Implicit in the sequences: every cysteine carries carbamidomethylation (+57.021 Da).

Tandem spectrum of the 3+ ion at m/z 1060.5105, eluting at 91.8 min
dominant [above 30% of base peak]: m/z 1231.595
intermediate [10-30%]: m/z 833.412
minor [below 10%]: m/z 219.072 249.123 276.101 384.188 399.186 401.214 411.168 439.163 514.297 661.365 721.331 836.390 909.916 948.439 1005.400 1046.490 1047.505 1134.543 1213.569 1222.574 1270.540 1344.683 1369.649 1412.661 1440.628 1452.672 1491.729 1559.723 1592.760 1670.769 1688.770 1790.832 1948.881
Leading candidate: AM[Oxidation]GYSVENHPPAGLFTFIPSVDGDFIPER [firm]
Mods: oxidation on M2 | Elemental formula: C145H211N35O44S | Theoretical neutral mass: 3178.5070 Da | Error: +0.8 ppm | Bonds covered: 14 of 28 | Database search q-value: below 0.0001 | Protein match: Carboxylesterase type B domain-containing protein (SMACR_05619, A0A8S8ZQJ7)
Labelled peaks:
| m/z | ion |
|---|---|
| 401.214 | y3 |
| 514.297 | y4 |
| 661.365 | y5 |
| 833.412 | y7 |
| 948.439 | y8 |
| 1047.505 | y9 |
| 1134.543 | y10 |
| 1231.595 | y11 |
| 1344.683 | y12 |
| 1491.729 | y13 |
| 276.101 | b3 |
| 439.163 | b4 |
| 1005.400 | b9 |
| 1270.540 | b12 |
| 1688.770 | b16 |
| 384.188 | y3-17 |
| 1213.569 | y11-18 |
| 1670.769 | b16-18 |
| 909.916 | b17-17^2 |
| 411.168 | a4 |
| 249.123 | internal-FT |
| 399.186 | internal-PSVD |

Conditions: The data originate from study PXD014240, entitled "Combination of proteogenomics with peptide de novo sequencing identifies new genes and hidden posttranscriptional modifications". The specimen is from Sordaria macrospora. Enzyme used for proteolysis: trypsin.